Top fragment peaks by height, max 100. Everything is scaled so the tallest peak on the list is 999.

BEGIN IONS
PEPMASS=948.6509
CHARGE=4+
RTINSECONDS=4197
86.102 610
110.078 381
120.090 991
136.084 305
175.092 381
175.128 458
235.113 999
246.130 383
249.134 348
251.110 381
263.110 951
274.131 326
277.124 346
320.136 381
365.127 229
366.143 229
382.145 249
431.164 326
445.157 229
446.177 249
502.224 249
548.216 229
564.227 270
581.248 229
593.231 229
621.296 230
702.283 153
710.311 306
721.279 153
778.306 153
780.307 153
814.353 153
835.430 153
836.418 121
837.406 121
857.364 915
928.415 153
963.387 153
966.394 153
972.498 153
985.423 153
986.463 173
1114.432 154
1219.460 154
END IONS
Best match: DFGC[Carbamidomethyl]IIDYSDLFDSLQEAHSDYTNGAFENYER
How sure: about even
Annotated peaks: 710.311: y(5), 857.364: y(6) +F, 928.415: y(7) +A, 985.423: y(8) +G, 593.231: b(5), 564.227: y(4)-NH3, 966.394: b(8)-H2O

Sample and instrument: Sample details: organism: Helicobacter pylori. Proteins were cut into peptides with trypsin.